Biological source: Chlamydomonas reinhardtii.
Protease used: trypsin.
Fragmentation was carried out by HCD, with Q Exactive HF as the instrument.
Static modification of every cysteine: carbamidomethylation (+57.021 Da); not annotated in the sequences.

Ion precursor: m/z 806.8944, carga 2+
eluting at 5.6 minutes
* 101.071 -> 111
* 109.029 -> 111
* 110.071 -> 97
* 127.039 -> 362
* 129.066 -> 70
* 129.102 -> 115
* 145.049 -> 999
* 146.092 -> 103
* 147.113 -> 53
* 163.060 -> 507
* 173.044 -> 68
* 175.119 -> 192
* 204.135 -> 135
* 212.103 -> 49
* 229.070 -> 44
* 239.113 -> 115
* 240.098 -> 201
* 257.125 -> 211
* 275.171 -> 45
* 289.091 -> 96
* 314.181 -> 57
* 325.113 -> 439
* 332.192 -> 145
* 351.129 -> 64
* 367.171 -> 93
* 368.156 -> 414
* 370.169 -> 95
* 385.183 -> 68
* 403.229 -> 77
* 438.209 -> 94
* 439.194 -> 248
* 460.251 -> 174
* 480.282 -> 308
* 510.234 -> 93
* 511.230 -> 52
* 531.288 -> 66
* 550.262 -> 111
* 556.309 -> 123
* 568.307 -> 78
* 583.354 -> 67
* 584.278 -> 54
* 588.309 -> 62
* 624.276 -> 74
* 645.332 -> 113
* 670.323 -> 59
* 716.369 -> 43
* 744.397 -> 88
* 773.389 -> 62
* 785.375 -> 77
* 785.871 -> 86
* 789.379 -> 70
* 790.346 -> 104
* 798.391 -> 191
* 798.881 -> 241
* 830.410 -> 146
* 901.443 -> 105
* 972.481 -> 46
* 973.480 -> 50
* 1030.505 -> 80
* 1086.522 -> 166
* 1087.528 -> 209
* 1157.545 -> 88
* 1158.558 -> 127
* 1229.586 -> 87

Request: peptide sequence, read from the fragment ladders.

The precursor ion at m/z 806.8944 carries charge 2+, so its neutral mass is 1611.774 Da.

From the C-terminus, the y series, with water plus one proton (19.018) as its origin:
y1 147.113: +128.095 = K
y2 204.135: +57.022 = G
y3 275.171: +71.036 = A
y4 332.192: +57.021 = G
y5 403.229: +71.037 = A
y6 460.251: +57.022 = G
y7 531.288: +71.037 = A
y8 588.309: +57.021 = G
y9 645.332: +57.023 = G
y10 716.369: +71.037 = A
y11 773.389: +57.020 = G
y12 830.410: +57.021 = G
y13 901.443: +71.033 = A
y14 972.481: +71.038 = A
y? 1086.522: +114.041 = maybe N, or G + G
Taking the last y ion from MH+ leaves 526.26 = a gap that this step does not resolve

We read the b series from the N-terminus, starting from a proton (1.007):
b2 257.125: +256.118 = maybe Q + Q
b3 385.183: +128.058 = Q
b? 584.278: +199.095 = a gap consistent with A + Q

Between the cleavages of b 385.183 and y 1086.522, by the precursor mass: 142.08 = maybe A + A
Between the cleavages of b 584.278 and y 1086.522, by the precursor mass: 57.01 = G
Between the cleavages of b 584.278 and y 972.481, by the precursor mass: 57.03 = G

The steps fix {256.118}Q{142.08}GGAAGGAGGAGAGAGK, where a mass stands for residues that they leave open.

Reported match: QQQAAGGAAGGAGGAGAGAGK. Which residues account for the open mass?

QQ accounts for the 256.118 gap (calc. 256.117).
AA accounts for the 142.08 gap (calc. 142.074).
The whole peptide comes to 1611.771 Da, against 1611.774 measured.

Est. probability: 99%
Matched peaks:
ion	m/z
b3-NH3	368.156
b4-NH3	439.194
b2	257.125
y16 13C	1087.528
b2-NH3	240.098
y6	460.251
y16	1086.522
y12	830.410
y4	332.192
y2	204.135
b2-H2O	239.113
y1-H2O	129.102
y9	645.332
a1	101.071
y13	901.443
b4-H2O	438.209
b3-H2O	367.171
b5-NH3	510.234
y5	403.229
b7-NH3	624.276
b3	385.183
y7	531.288
y11	773.389
y8	588.309
y19-NH3++	670.323
y4-H2O	314.181
b6	584.278
y1	147.113
y14 13C	973.480
y14	972.481
y3	275.171
y10	716.369